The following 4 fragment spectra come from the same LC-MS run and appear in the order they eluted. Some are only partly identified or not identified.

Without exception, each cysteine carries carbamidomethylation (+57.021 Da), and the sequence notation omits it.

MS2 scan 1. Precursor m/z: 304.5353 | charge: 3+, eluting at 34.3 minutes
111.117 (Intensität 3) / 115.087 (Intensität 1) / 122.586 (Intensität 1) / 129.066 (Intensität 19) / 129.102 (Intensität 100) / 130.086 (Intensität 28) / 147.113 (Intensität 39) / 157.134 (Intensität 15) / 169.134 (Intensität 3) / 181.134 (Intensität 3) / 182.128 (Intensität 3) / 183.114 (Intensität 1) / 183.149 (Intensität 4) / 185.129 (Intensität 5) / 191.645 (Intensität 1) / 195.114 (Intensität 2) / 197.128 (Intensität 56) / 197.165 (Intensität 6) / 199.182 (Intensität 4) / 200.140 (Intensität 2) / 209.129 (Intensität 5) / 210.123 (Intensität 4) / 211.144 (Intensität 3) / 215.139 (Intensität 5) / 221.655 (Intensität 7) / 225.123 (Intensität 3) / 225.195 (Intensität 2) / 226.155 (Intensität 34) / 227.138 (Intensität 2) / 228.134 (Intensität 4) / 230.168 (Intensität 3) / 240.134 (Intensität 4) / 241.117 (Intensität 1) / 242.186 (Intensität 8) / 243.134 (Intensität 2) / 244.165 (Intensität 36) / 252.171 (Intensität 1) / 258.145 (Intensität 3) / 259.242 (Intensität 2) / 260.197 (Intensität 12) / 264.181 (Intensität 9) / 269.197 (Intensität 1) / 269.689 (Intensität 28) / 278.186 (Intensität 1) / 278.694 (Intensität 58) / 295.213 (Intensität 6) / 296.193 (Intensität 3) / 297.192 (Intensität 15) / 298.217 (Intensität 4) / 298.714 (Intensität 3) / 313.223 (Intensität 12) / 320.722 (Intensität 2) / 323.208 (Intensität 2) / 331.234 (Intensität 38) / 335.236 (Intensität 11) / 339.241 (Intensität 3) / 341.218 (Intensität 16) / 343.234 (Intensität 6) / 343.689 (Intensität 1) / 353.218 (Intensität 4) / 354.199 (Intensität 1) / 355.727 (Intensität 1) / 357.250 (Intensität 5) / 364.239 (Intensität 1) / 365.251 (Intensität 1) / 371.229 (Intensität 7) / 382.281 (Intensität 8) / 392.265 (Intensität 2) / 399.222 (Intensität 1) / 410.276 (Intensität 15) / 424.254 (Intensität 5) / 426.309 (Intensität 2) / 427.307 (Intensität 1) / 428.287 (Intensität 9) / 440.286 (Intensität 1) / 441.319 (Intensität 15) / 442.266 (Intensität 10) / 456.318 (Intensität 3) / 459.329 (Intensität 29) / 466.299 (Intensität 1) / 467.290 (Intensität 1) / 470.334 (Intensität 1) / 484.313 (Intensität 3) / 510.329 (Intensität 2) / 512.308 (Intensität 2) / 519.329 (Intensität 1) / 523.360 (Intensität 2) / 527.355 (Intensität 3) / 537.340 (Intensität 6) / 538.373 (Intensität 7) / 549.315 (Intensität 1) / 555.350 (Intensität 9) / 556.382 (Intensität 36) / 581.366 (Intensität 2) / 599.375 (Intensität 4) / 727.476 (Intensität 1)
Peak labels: 147.113 is y1 +K, 260.197 is y2 +L, 331.234 is y3 +A, 459.329 is y4 +K, 230.168 is y4^2, 556.382 is y5 +P, 278.694 is y5^2, 335.236 is y6^2 +L, 243.134 is b2 +EI, 581.366 is b5 +LPK, 129.102 is y1-H2O, 130.086 is y1-NH3, 242.186 is y2-H2O, 313.223 is y3-H2O, 441.319 is y4-H2O, 221.655 is y4-NH3^2, 225.123 is b2-H2O, 215.139 is a2, 297.192 is internal-PKA, 339.241 is internal-LPK, 410.276 is internal-LPKA
First choice: EILPKALK, very high
Formula: C43H78N10O11
Precursor mass error: -1.2 ppm
Explained intensity: 51%
Source protein: Uroporphyrinogen-III synthase (Mgu, P10746)
Order not shown by the fragments: E1-I2

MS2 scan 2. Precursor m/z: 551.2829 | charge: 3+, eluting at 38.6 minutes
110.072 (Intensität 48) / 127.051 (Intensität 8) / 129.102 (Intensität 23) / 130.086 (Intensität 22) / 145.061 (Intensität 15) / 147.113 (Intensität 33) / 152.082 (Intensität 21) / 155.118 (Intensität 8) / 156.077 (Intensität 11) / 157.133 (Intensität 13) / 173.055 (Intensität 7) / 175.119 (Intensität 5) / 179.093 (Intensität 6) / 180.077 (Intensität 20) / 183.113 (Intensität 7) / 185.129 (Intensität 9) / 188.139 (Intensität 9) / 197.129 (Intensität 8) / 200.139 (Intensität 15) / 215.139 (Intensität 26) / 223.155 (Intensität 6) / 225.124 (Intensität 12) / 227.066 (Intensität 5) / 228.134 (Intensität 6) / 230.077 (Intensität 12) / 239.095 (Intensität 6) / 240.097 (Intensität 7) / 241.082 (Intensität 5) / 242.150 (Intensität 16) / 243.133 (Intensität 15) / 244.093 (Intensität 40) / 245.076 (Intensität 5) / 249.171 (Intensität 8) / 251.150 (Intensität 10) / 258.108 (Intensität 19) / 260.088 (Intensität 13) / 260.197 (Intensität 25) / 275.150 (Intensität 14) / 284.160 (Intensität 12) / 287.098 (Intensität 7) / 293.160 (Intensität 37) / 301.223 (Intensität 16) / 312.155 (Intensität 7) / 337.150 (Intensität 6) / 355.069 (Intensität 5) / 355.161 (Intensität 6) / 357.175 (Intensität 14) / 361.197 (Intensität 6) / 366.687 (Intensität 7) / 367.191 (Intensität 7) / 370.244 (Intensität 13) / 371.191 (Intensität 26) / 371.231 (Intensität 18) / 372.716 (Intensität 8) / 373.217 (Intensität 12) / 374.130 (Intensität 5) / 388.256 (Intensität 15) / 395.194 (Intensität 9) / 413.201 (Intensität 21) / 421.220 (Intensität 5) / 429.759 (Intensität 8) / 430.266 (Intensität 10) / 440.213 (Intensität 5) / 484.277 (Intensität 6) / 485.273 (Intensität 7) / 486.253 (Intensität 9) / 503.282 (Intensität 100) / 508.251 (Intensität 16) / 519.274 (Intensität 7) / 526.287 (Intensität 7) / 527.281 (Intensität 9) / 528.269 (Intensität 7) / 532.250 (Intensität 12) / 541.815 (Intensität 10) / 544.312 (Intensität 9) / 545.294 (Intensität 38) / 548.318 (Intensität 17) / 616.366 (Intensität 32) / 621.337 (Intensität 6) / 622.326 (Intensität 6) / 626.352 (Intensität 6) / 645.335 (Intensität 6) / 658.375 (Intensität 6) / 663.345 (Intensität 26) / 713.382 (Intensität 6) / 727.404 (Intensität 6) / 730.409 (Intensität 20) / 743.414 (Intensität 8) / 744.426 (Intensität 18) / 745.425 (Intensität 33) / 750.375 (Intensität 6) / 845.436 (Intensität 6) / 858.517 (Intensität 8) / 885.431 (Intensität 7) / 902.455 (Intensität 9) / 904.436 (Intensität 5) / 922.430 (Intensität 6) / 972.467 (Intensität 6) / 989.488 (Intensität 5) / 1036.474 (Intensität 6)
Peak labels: 147.113 is y1 +K, 260.197 is y2 +I, 388.256 is y3 +Q, 503.282 is y4 +D, 616.366 is y5 +I, 730.409 is y6 +N, 845.436 is y7 +D, 902.455 is y8 +G, 989.488 is y9 +S, 180.077 is b1 +(ac)-H, 293.160 is b2 +I, 421.220 is b3 +Q, 663.345 is b5 +EL, 750.375 is b6 +S, 922.430 is b8 +GD, 1036.474 is b9 +N, 129.102 is y1-H2O, 130.086 is y1-NH3, 370.244 is y3-H2O, 371.231 is y3-NH3, 485.273 is y4-H2O, 486.253 is y4-NH3, 713.382 is y6-NH3, 885.431 is y8-NH3, 972.467 is y9-NH3, 275.150 is b2-H2O, 532.250 is b4-H2O, 645.335 is b5-H2O, 366.687 is b6-H2O^2, 395.194 is b7-H2O^2, 152.082 is a1, 127.051 is internal-SG-H2O, 145.061 is internal-SG, 173.055 is internal-GD, 200.139 is internal-NI-CO, 215.139 is internal-EL-CO, 225.124 is internal-EL-H2O, 228.134 is internal-NI, 230.077 is internal-DN, 240.097 is internal-QE-H2O, 242.150 is internal-IQ, 243.133 is internal-EL, 244.093 is internal-DQ, 258.108 is internal-QE, 260.088 is internal-SGD, 287.098 is internal-GDN, 357.175 is internal-IDQ, 371.191 is internal-IQE, 374.130 is internal-SGDN, 484.277 is internal-IQEL, 110.072 is H immonium
First choice: (ac)-HIQELSGDNIDQIK, very high
Formula: C70H114N20O26
Precursor mass error: +3.4 ppm
Explained intensity: 64%
Source protein: Uroporphyrinogen-III synthase (Mgu, P10746)
Order not shown by the fragments: E4-L5

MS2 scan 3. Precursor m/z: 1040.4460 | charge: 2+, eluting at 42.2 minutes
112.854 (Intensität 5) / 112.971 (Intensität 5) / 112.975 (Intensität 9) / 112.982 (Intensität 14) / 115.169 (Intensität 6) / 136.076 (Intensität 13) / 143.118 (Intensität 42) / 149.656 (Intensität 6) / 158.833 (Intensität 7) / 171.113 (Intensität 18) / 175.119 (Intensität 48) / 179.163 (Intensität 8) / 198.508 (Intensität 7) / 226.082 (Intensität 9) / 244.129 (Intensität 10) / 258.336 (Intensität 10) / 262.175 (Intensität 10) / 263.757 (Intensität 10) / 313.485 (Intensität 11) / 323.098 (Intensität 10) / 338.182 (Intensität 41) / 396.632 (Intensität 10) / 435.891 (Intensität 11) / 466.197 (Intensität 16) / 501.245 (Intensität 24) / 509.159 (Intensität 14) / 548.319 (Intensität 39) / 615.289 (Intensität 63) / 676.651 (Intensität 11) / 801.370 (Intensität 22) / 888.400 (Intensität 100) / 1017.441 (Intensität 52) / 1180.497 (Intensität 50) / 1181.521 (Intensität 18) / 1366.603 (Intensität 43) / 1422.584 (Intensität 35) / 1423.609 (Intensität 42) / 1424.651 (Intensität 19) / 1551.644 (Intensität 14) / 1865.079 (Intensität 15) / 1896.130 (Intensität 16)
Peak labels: 175.119 is y1 +R, 338.182 is y2 +Y, 501.245 is y3 +Y, 615.289 is y4 +N, 801.370 is y5 +W, 888.400 is y6 +S, 1017.441 is y7 +E, 1180.497 is y8 +Y, 171.113 is b2 +GL, 143.118 is a2, 136.076 is Y immonium
First choice: GLEDNQGGQYESWNYYR picked at isotope +1, moderate; alternatively GLEDNQ(deam)GGQYESWNYYR, very low
Source protein: DnaJ homolog subfamily C member 10 (DNAJC10, Q8IXB1)

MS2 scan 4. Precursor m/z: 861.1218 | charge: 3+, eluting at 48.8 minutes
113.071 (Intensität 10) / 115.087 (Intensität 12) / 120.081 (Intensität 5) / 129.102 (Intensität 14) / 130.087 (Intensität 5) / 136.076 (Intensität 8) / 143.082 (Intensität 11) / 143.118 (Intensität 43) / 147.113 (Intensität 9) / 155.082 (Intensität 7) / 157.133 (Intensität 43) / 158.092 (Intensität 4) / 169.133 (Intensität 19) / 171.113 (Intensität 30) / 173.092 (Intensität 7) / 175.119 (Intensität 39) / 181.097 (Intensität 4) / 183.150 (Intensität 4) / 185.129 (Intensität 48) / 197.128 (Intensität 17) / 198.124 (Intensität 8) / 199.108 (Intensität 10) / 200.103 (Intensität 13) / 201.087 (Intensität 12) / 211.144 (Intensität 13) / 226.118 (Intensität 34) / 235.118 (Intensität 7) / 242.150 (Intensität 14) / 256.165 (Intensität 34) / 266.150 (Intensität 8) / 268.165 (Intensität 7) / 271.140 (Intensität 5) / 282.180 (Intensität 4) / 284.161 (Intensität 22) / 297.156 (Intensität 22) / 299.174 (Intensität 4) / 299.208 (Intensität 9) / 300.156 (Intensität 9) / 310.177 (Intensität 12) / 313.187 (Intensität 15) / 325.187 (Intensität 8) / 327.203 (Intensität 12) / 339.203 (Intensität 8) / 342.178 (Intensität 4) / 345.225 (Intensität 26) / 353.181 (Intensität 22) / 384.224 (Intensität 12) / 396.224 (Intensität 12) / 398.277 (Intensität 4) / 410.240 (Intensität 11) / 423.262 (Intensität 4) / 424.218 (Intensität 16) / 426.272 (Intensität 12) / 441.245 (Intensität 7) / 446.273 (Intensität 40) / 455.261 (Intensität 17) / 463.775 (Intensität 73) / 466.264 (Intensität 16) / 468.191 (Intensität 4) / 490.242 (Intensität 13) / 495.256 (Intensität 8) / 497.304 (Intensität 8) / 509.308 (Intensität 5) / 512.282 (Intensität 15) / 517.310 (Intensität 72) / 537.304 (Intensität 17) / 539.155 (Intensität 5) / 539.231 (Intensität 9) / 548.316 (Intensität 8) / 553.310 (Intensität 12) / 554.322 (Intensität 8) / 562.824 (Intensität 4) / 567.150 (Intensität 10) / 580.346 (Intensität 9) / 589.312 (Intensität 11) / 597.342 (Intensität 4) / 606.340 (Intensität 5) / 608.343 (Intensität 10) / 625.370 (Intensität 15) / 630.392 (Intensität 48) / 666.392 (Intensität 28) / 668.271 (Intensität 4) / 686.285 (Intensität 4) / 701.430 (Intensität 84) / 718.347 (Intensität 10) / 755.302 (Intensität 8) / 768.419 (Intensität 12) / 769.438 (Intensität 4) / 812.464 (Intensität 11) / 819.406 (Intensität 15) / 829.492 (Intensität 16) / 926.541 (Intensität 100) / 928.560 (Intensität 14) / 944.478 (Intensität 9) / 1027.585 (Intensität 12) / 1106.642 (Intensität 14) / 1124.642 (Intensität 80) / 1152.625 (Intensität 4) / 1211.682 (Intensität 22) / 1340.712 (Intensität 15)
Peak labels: 175.119 is y1 +R, 345.225 is y3 +GI, 446.273 is y4 +T, 517.310 is y5 +A, 630.392 is y6 +L, 701.430 is y7 +A, 829.492 is y8 +Q, 926.541 is y9 +P, 463.775 is y9^2, 1027.585 is y10 +T, 1124.642 is y11 +P, 562.824 is y11^2, 1211.682 is y12 +S, 606.340 is y12^2, 1340.712 is y13 +E, 185.129 is b2 +AL, 256.165 is b3 +A, 327.203 is b4 +A, 455.261 is b5 +Q, 512.282 is b6 +G, 625.370 is b7 +L, 158.092 is y1-NH3, 812.464 is y8-NH3, 597.342 is y12-H2O^2, 495.256 is b6-NH3, 608.343 is b7-NH3, 157.133 is a2, 299.208 is a4, 115.087 is internal-AA-CO, 143.082 is internal-AA, 143.118 is internal-GL-CO, 155.082 is internal-TA-H2O, 169.133 is internal-PV-CO, 171.113 is internal-GL, 173.092 is internal-TA, 181.097 is internal-PT-H2O, 183.150 is internal-LP-CO, 197.128 is internal-PV, 198.124 is internal-PQ-CO, 199.108 is internal-PT, 200.103 is internal-AQ, 201.087 is internal-AE, 211.144 is internal-LP, 226.118 is internal-PQ, 266.150 is internal-PVS-H2O, 268.165 is internal-GLP, 271.140 is internal-AAQ, 284.161 is internal-PVS, 297.156 is internal-PQA, 299.174 is internal-QGL, 313.187 is internal-QAL, 384.224 is internal-LAAQ, 396.224 is internal-QGLP, 410.240 is internal-PQAL, 424.218 is internal-PTPQ
First choice: ALAAQGLPVSCTAESPTPQALATGIR picked at isotope +1, high
Formula: C110H186N32O37S
Explained intensity: 74%
Source protein: Uroporphyrinogen-III synthase (Mgu, P10746)
Order not shown by the fragments: A1-L2, P8-A13, G24-I25

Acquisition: Derived from Homo sapiens. Peptides were produced with trypsin as the protease. Fragment ions were generated by HCD.